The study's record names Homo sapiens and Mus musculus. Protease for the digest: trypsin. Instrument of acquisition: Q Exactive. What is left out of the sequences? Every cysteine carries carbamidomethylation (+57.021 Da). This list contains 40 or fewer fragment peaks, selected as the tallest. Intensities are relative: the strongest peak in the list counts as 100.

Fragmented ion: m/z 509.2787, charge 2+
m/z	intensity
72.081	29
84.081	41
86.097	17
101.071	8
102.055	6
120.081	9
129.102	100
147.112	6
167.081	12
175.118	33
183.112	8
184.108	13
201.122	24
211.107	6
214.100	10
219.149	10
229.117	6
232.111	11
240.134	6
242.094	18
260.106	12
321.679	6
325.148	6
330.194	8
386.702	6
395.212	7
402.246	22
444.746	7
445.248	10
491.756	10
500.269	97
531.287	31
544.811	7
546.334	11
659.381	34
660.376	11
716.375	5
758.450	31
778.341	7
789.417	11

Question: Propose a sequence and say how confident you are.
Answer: QMVKEGGIR [confident, 99%]

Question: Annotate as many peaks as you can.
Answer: 72.08: imm. V | 84.08: imm. K-NH3 | 86.10: imm. L/I | 101.07: a1+ | 102.06: imm. E | 175.12: y1+ | 232.11: a2+ | 242.09: b2-H2O+ | 260.11: b2+ | 321.68: y6-NH3++ | 330.19: y6++ | 402.25: y4+ | 445.25: y8++ | 500.27: prec-H2O++ | 531.29: y5+ | 659.38: y6+ | 758.45: y7+